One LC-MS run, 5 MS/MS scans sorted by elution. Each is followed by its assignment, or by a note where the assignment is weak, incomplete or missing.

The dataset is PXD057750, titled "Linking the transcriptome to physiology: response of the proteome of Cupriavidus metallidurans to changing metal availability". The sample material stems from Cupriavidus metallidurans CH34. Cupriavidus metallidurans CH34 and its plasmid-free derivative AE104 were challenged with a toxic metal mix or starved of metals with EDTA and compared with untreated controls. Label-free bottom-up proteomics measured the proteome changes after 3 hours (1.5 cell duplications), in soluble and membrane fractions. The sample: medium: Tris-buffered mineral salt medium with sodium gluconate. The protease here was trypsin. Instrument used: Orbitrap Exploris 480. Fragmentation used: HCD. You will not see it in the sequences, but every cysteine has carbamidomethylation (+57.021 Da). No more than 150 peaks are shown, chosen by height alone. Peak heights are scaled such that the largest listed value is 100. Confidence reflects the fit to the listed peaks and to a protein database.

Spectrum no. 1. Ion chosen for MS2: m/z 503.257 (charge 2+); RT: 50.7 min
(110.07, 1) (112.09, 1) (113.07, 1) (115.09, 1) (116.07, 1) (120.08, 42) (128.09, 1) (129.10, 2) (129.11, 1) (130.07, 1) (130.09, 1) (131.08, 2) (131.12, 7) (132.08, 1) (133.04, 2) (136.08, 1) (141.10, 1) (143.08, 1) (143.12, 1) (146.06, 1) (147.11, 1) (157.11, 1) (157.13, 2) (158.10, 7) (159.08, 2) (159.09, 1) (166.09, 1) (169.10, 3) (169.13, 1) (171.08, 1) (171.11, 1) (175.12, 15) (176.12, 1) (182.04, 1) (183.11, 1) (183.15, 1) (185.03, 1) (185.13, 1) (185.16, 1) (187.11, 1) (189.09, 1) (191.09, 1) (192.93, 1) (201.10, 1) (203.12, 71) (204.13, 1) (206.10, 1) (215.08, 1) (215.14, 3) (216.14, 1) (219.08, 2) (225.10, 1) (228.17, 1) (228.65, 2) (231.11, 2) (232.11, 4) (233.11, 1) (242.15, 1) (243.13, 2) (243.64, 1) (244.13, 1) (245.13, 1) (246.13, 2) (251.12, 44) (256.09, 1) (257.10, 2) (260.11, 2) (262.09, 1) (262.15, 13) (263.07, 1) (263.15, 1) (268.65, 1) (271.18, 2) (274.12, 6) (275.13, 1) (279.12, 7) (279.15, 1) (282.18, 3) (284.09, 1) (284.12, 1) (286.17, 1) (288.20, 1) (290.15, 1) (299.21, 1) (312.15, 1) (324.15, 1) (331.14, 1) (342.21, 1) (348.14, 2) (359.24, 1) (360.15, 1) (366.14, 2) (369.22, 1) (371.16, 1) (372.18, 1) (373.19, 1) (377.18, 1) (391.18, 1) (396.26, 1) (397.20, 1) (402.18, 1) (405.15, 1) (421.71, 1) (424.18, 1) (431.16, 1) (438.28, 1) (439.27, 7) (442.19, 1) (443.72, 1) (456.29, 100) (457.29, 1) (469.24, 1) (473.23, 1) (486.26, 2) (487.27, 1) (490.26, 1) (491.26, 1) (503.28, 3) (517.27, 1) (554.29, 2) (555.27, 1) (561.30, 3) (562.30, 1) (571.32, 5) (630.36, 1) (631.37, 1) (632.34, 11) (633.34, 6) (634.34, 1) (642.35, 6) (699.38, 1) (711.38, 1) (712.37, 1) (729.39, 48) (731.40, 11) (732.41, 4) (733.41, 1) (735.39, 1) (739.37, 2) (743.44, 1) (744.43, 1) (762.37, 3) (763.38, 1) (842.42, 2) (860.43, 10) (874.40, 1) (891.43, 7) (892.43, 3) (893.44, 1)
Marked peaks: 175.12 y1, 290.15 y2, 517.27 y5, 630.36 y6, 743.44 y7, 263.07 b2, 157.11 y1-H2O, 312.15 b3-CH4SO, 112.09 immonium R-NH3, 129.11 immonium R, 176.12 y1 13C, 631.37 y6 13C
Top candidate: DM(+15.99)LLAVGDR
Probability correct: 40%
Alternative assignments: another sequence or form, probability 60%
Apparently also in the isolation window: FMSADPALR/2 at m/z 504.25, with 279.12 b2, 288.20 y2, 359.24 y3, 456.29 y4, 571.32 y5, 642.35 y6, 729.39 y7, 860.43 y8

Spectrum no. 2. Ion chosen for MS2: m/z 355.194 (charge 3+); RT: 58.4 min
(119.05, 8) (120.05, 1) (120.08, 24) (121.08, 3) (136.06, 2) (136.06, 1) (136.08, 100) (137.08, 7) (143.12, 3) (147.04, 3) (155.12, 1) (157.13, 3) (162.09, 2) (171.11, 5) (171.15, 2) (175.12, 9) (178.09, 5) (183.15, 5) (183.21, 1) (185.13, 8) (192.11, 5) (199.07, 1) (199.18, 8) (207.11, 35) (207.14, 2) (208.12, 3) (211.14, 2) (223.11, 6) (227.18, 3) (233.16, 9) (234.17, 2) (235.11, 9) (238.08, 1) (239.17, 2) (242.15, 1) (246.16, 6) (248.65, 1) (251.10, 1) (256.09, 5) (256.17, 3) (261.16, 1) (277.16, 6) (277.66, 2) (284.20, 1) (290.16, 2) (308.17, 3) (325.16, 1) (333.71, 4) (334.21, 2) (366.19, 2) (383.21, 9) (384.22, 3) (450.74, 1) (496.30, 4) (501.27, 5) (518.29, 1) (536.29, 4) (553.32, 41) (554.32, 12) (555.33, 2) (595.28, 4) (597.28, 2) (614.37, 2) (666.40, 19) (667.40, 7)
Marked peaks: 175.12 y1, 246.16 y2, 383.21 y3, 192.11 y3^2, 496.30 y4, 248.65 y4^2, 553.32 y5, 277.16 y5^2, 666.40 y6, 333.71 y6^2, 251.10 b2, 366.19 y3-NH3, 536.29 y5-NH3, 223.11 a2, 143.12 internal IG-CO, 171.11 internal IG, 207.11 internal SF-CO, 233.16 internal FI-CO, 235.11 internal SF, 261.16 internal FI, 284.20 internal IGL, 308.17 internal GLH, 120.08 immonium F, 136.08 immonium Y, 121.08 immonium F 13C, 137.08 immonium Y 13C, 208.12 internal SF-CO 13C, 234.17 internal FI-CO 13C, 277.66 y5^2 13C, 334.21 y6^2 13C, 384.22 y3 13C, 554.32 y5 13C, 555.33 y5 13C2, 667.40 y6 13C
Top candidate: YSFIGLHAR
Probability correct: 99%

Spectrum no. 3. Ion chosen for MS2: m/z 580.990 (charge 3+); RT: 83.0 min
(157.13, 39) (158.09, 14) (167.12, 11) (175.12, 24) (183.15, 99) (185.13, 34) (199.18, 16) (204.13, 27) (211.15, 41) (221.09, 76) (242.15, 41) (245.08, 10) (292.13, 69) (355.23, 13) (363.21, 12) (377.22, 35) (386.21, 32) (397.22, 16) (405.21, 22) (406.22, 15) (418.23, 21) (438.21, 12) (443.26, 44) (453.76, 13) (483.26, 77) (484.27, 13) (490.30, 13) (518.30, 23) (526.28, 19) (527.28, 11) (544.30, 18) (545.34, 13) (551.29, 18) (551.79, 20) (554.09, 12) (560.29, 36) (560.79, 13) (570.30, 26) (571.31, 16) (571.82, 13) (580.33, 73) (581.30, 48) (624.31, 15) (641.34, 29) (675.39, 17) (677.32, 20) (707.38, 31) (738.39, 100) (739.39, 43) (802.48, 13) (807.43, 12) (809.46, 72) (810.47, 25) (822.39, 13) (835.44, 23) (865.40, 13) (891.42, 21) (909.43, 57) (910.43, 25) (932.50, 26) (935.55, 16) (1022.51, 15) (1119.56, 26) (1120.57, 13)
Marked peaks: 386.21 y4, 483.26 y5, 570.30 y6, 641.34 y7, 738.39 y8, 835.44 y9, 418.23 y9^2, 932.50 y10, 185.13 b2, 809.46 b8, 453.76 b9^2, 624.31 y7-NH3, 167.12 b2-H2O, 157.13 a2, 363.21 internal APPP, 484.27 y5 13C, 571.31 y6 13C, 739.39 y8 13C, 810.47 b8 13C
Top candidate: IAVGLHFAPPPASPGGRP
Probability correct: 90%

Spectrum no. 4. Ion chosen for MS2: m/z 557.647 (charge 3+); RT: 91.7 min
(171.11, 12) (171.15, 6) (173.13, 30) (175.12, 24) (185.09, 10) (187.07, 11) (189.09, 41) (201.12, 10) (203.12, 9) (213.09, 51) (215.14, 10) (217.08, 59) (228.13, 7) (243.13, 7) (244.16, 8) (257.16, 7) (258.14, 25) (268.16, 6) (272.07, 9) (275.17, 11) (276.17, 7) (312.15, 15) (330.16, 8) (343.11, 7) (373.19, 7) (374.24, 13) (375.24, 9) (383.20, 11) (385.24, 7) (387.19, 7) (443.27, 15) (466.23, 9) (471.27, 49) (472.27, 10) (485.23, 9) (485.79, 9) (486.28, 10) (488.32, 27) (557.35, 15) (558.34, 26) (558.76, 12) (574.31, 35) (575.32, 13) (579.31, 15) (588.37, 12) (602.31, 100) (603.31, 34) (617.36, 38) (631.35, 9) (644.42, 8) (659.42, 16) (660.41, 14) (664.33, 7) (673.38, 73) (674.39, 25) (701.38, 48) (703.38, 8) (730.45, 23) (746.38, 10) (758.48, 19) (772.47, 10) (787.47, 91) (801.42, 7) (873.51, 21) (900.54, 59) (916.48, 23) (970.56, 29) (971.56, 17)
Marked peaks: 275.17 y2, 374.24 y3, 244.16 y4^2, 588.37 y5, 659.42 y6, 758.48 y7, 873.51 y8, 970.56 y9, 485.79 y9^2, 471.27 b5, 602.31 b6, 701.38 b7, 257.16 y2-H2O, 258.14 y2-NH3, 443.27 a5, 574.31 a6, 673.38 a7, 312.15 internal VPD, 385.24 internal VATL, 387.19 internal DVAT, 472.27 b5 13C, 575.32 a6 13C, 603.31 b6 13C, 674.39 a7 13C, 971.56 y9 13C
Top candidate: RSAGVMVPDVATLVQK
Probability correct: 99%

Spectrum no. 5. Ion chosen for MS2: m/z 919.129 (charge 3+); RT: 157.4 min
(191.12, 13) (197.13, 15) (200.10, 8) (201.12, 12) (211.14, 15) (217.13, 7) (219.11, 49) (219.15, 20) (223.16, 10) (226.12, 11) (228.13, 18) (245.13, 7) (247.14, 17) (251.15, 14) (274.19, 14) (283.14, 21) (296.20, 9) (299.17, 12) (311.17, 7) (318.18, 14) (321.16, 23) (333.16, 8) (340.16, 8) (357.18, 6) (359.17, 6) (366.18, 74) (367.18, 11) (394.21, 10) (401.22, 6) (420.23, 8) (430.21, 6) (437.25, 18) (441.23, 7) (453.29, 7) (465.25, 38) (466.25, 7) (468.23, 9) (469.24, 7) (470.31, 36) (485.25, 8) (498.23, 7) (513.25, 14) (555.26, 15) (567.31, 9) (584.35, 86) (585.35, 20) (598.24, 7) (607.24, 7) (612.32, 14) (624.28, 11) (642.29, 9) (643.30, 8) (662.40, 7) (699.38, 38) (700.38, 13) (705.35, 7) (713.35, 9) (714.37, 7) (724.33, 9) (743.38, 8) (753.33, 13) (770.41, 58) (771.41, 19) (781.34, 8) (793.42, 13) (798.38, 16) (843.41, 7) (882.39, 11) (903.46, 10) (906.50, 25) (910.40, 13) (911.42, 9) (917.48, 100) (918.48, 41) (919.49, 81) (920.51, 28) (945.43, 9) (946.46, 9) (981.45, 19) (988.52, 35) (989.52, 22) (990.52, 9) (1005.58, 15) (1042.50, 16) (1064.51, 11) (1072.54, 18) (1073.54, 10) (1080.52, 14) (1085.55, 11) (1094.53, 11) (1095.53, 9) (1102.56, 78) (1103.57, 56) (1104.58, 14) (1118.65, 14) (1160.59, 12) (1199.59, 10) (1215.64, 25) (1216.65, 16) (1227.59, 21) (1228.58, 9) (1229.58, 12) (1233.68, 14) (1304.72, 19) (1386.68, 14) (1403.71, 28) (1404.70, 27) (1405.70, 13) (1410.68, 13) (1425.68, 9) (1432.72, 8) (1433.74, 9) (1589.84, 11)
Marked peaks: 274.19 y2, 470.31 y4, 584.35 y5, 699.38 y6, 770.41 y7, 917.48 y8, 988.52 y9, 1102.56 y10, 1215.64 y11, 1403.71 y13, 1072.54 y21^2, 219.11 b2, 366.18 b3, 465.25 b4, 612.32 b5, 453.29 y4-NH3, 1085.55 y10-NH3, 1386.68 y13-NH3, 743.38 y14-NH3^2, 191.12 a2, 437.25 a4, 197.13 internal PV, 217.13 internal FP-CO, 219.15 internal FV-CO, 228.13 internal LN, 245.13 internal FP, 247.14 internal FV, 283.14 internal PGQ, 296.20 internal PVV, 299.17 internal LNA, 311.17 internal NPV, 318.18 internal AFV, 333.16 internal NAF, 394.21 internal FVF, 401.22 internal VFPG, 430.21 internal FPGQ, 555.26 internal PGQGSQ, 367.18 b3 13C, 466.25 b4 13C, 585.35 y5 13C, 700.38 y6 13C, 771.41 y7 13C, 918.48 y8 13C, 989.52 y9 13C, 990.52 y9 13C2, 1103.57 y10 13C, 1104.58 y10 13C2
Top candidate: FAFVFPGQGSQSVGMLNAFADNPVVR
Probability correct: 99%